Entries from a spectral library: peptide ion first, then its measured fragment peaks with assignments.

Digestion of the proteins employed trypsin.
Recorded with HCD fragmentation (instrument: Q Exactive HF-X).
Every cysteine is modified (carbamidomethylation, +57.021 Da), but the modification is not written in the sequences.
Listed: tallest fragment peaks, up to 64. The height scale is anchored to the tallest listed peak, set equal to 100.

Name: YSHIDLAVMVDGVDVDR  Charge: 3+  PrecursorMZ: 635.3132
775.352(100) y7,
660.330(75) y6,
899.457(69) b8,
175.119(60) y1,
649.368(58),
136.075(46) immonium Y,
800.393(45) b7,
216.422(43),
430.230(36),
874.428(31) y8,
216.396(28),
504.242(28) y4,
131.082(27),
389.214(27) y3,
844.427(25),
159.092(25),
851.472(23),
157.096(21) internal GV,
1005.461(20) y9,
201.123(20),
203.121(20),
1030.496(20) b9,
219.148(18),
762.446(18),
159.077(18),
502.300(18),
186.124(18),
871.937(17),
807.908(17) b15++,
173.128(17),
435.710(15),
543.310(15),
771.432(15),
199.182(14),
157.133(14),
373.204(14),
147.112(13),
143.118(13),
903.452(12),
616.269(12) b5,
736.399(12),
782.385(12) b7-H2O,
155.080(12),
169.097(11),
227.175(11),
729.353(10) b6,
200.139(10),
414.209(10),
730.387(10),
358.840(10),
260.163(10),
343.200(10),
258.090(10),
141.102(9),
133.043(9),
166.086(9),
603.308(9) y5,
175.071(9),
559.781(9),
193.082(8),
215.139(8),
136.066(8),
189.089(8),
169.133(8)
Match probability: 0.99